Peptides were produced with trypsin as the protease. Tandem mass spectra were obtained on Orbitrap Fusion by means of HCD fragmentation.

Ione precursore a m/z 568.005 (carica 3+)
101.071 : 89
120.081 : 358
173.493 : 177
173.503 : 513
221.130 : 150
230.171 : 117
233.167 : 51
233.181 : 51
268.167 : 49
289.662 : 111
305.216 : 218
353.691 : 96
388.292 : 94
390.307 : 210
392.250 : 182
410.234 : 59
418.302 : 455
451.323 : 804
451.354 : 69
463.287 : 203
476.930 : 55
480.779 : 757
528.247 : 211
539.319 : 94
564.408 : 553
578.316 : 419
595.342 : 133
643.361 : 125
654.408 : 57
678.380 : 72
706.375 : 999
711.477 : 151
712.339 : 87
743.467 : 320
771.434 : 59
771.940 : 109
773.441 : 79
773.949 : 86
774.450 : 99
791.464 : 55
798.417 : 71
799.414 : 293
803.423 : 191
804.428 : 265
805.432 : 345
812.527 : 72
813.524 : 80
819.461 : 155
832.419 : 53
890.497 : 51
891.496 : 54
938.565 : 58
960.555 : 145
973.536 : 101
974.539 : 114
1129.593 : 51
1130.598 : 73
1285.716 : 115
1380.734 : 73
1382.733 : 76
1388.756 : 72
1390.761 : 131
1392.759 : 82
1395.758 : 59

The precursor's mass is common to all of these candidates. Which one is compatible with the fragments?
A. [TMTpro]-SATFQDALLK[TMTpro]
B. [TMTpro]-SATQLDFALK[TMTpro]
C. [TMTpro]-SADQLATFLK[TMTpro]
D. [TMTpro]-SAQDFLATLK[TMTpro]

The answer is [TMTpro]-SADQLATFLK[TMTpro], option C.

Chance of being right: 99%
Fragment assignments:
- 451.323: y1
- 564.408: y2
- 711.477: y3
- 812.527: y4
- 392.250: b1
- 463.287: b2
- 578.316: b3
- 706.375: b4
- 819.461: b5
- 890.497: b6
- 973.536: b7-H2O
- 678.380: a4
- 791.464: a5
- 101.071: immonium Q
- 120.081: immonium F
- 305.216: whole tag
- 891.496: b6 iso1
- 974.539: b7-H2O iso1